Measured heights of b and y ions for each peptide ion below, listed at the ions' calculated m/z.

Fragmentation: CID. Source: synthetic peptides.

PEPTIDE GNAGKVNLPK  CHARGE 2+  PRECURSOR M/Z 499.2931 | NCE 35
147.113, 7 <y1>
172.072, 18 <b2>
243.109, 14 <b3>
244.166, 84 <y2>
264.150, 1 <b6++>
300.130, 10 <b4>
321.172, 1 <b7++>
349.732, 2 <y6++>
357.250, 13 <y3>
377.714, 1 <b8++>
378.242, 20 <y7++>
413.761, 99 <y8++>
426.240, 38 <b9++>
428.225, 24 <b5>
470.782, 22 <y9++>
471.293, 68 <y4>
527.294, 16 <b6>
570.361, 78 <y5>
641.337, 11 <b7>
698.456, 23 <y6>
754.421, 100 <b8>
755.477, 99 <y7>
826.515, 25 <y8>
851.473, 13 <b9>

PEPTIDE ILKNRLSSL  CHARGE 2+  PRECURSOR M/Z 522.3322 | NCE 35
219.134, 5 <y2>
227.175, 11 <b2>
288.179, 1 <y5++>
306.166, 2 <y3>
313.211, 1 <b5++>
345.201, 1 <y6++>
355.270, 3 <b3>
369.753, 3 <b6++>
409.248, 100 <y7++>
413.269, 9 <b7++>
419.250, 1 <y4>
456.785, 13 <b8++>
465.790, 79 <y8++>
469.313, 3 <b4>
575.351, 6 <y5>
625.414, 5 <b5>
689.394, 45 <y6>
738.498, 9 <b6>
817.489, 62 <y7>
825.531, 4 <b7>
912.562, 1 <b8>
930.573, 5 <y8>

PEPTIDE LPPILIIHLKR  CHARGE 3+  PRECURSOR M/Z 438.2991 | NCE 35
175.119, 1 <y1>
211.144, 6 <b2>
277.182, 1 <y4++>
303.214, 1 <y2>
308.197, 1 <b3>
333.724, 1 <y5++>
390.266, 1 <y6++>
416.298, 1 <y3>
421.281, 3 <b4>
446.808, 1 <y7++>
449.300, 1 <b8++>
503.350, 1 <y8++>
505.842, 1 <b9++>
534.365, 1 <b5>
551.877, 100 <y9++>
569.889, 1 <b10++>
600.403, 8 <y10++>
647.449, 1 <b6>
666.441, 1 <y5>
760.533, 1 <b7>
779.525, 1 <y6>
892.609, 1 <y7>
1010.676, 1 <b9>

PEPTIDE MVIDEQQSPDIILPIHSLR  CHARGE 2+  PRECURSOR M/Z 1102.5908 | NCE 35
344.200, 1 <b3>
375.235, 5 <y3>
459.227, 2 <b4>
512.294, 10 <y4>
531.345, 1 <y9++>
588.270, 6 <b5>
625.378, 3 <y5>
637.385, 2 <y11++>
716.328, 8 <b6>
722.431, 100 <y6>
744.930, 1 <y13++>
835.515, 57 <y7>
844.387, 10 <b7>
873.481, 20 <y15++>
915.477, 4 <b16++>
930.994, 10 <y16++>
931.419, 33 <b8>
948.599, 71 <y8>
958.993, 8 <b17++>
987.536, 19 <y17++>
1015.535, 3 <b18++>
1028.472, 5 <b9>
1037.071, 7 <y18++>
1061.683, 33 <y9>
1143.499, 11 <b10>
1176.710, 2 <y10>
1256.583, 28 <b11>
1273.763, 66 <y11>
1360.795, 41 <y12>
1369.667, 16 <b12>
1482.751, 16 <b13>
1488.853, 13 <y13>
1579.804, 1 <b14>
1616.912, 6 <y14>
1692.888, 3 <b15>
1745.954, 1 <y15>
1829.947, 6 <b16>
1860.981, 3 <y16>
1916.979, 1 <b17>
1974.065, 1 <y17>

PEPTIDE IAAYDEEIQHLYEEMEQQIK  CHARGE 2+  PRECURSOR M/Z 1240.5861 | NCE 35
388.255, 2 <y3>
419.229, 1 <b4>
516.314, 11 <y4>
534.256, 3 <b5>
642.317, 1 <b11++>
645.357, 11 <y5>
663.298, 3 <b6>
724.348, 3 <y11++>
776.397, 20 <y6>
788.370, 1 <b13++>
788.377, 1 <y12++>
792.341, 17 <b7>
844.919, 2 <y13++>
852.891, 4 <b14++>
905.425, 36 <b8>
905.440, 36 <y7>
909.441, 5 <y14++>
918.411, 3 <b15++>
973.962, 33 <y15++>
982.933, 4 <b16++>
1031.475, 12 <y16++>
1033.484, 12 <b9>
1034.482, 40 <y8>
1046.962, 4 <b17++>
1110.991, 6 <b18++>
1113.007, 20 <y17++>
1148.526, 37 <y18++>
1167.533, 12 <b19++>
1170.543, 37 <b10>
1184.044, 8 <y19++>
1197.546, 78 <y9>
1283.627, 50 <b11>
1310.630, 51 <y10>
1446.690, 40 <b12>
1447.689, 100 <y11>
1575.733, 70 <b13>
1575.747, 70 <y12>
1688.831, 25 <y13>
1704.775, 28 <b14>
1817.874, 9 <y14>
1835.816, 12 <b15>
1946.916, 5 <y15>
1964.858, 18 <b16>